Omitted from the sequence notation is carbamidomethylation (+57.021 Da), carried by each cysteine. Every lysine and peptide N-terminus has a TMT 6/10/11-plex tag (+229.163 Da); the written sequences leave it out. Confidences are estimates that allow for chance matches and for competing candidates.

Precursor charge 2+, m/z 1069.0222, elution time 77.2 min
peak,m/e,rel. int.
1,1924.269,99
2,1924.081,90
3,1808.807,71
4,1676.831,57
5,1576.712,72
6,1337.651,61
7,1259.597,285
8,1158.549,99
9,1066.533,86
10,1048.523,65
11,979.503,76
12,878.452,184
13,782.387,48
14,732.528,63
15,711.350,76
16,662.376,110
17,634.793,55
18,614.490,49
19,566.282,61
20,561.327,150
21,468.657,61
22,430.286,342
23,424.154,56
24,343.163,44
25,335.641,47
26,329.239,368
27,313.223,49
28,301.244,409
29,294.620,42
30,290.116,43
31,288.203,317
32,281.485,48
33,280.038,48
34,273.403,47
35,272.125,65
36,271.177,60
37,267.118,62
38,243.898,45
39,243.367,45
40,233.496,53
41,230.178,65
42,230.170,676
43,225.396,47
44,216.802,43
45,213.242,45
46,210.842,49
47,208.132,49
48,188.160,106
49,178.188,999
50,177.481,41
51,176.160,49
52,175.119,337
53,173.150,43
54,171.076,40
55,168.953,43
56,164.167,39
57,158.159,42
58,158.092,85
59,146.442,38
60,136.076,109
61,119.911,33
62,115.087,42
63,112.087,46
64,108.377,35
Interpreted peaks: y1+ at 175.119; y2+ at 288.203; y5+ at 711.350; y6+ at 782.387; y10+ at 1158.549; y11+ at 1259.597; y14+ at 1576.712; y16+ at 1808.807; b1+ at 329.239; b2+ at 430.286; b3+ at 561.327; b4+ at 662.376; b6+ at 878.452; b7+ at 979.503; b8+ at 1066.533; y1-NH3+ at 158.092; y2-NH3+ at 271.177; b8-H2O+ at 1048.523; b11-H2O+ at 1337.651; a1+ at 301.244; internal YME at 424.154; Imm-R-NH3 at 112.087; Imm-Y at 136.076; intact tag at 230.170
ID: VTMTTDTSTSTAYMELR - near certain, 99%
Elemental formula: C86[13C]4H150N21[15N]O33S2; Error: +0.8 ppm; Share of listed intensity explained: 58%; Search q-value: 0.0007; From protein: Immunoglobulin heavy variable 1-18 (IGHV1-18, A0A0C4DH31); Species: Homo sapiens; Residues whose order the peaks leave open: T5-D6, T9-T11, Y13-E15

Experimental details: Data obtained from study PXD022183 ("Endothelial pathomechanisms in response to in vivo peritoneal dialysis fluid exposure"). Material from Homo sapiens was analysed. The enzyme used for digestion was trypsin. For these measurements the instrument was Q Exactive and fragmentation was done by HCD.